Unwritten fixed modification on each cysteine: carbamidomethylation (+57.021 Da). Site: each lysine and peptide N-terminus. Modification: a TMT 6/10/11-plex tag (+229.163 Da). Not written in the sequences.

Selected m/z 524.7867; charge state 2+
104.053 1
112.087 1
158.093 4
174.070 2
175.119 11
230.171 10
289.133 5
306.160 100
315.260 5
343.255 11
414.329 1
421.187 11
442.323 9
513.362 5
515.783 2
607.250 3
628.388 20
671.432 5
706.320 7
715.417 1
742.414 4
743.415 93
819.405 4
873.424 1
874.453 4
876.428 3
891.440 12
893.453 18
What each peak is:
* 175.119 = y1
* 306.160 = y2
* 421.187 = y3
* 607.250 = y5
* 706.320 = y6
* 343.255 = b1
* 442.323 = b2
* 513.362 = b3
* 628.388 = b4
* 743.415 = b5
* 874.453 = b6
* 158.093 = y1-17
* 289.133 = y2-17
* 315.260 = a1
* 414.329 = a2
* 715.417 = a5
* 515.783 = precursor-18^2
* 104.053 = immonium M
* 112.087 = immonium R-17
* 230.171 = intact tag
Top candidate: LVADDMR
Reliability: 99%
Alternative assignments: none in contention
Calculated monoisotopic mass: 1047.5586 Da | Precursor error: +0.3 ppm | Cleavages seen: 6 of 6 | From protein: Fungal lipase-type domain-containing protein (CHLRE_09g390615v5, A0A2K3DE56) | Taxon: Chlamydomonas reinhardtii | Precursor neutral mass: 1047.559 Da

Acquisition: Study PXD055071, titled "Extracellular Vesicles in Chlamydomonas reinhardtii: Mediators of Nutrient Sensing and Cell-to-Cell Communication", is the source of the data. The material is from Chlamydomonas reinhardtii. enzyme=trypsin. The fragmentation method was HCD, and the measurements were made on Orbitrap Fusion.